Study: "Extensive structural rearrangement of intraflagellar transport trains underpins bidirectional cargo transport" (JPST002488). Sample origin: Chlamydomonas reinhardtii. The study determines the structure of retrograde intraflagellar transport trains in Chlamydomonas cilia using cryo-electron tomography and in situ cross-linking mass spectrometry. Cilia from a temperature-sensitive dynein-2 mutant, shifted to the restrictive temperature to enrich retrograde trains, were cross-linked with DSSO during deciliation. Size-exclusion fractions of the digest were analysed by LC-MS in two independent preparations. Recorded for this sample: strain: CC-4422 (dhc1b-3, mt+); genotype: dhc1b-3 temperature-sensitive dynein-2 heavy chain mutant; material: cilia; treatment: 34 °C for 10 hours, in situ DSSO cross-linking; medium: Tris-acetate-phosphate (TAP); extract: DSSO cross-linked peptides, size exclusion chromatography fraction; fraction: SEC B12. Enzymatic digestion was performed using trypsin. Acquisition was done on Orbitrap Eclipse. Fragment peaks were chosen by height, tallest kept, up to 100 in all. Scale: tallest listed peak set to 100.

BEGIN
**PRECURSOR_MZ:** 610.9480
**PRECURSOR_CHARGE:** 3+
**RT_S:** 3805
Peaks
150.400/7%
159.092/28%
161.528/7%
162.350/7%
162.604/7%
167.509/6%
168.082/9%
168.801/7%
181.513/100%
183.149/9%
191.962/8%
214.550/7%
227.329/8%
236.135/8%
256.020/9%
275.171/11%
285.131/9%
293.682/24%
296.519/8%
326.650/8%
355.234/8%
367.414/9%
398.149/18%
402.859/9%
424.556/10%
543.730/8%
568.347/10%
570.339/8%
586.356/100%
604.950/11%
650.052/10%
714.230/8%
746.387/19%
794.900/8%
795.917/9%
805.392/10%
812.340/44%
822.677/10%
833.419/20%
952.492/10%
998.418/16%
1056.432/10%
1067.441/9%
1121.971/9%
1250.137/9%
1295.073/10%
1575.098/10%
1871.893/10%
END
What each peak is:
- 275.171: y3 +AGK
- 586.356: y6 +PLT
- 293.682: y6(2+)
- 746.387: y7 +C[Carbamidomethyl]
- 833.419: y8 +S
- 398.149: b3 +MEH
- 812.340: b6 +LWD
- 998.418: b7 +W
- 568.347: y6-H2O
- 1067.441: b8-H2O
- 604.950: parent-H2O(3+)
- 159.092: Imm-W
Shortlist:
1) MEHLWDWSC[Carbamidomethyl]PLTAGK - 90%
Modifications: carbamidomethylation on C9
Elemental formula: C82H119N21O23S2
Calculated monoisotopic mass: 1829.8229 Da
Precursor error: -0.4 ppm
Matched intensity: 44%
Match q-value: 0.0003
Precursor neutral mass: 1829.822 Da
Order taken from the database: M1-H3, L4-D6, P10-T12, A13-K15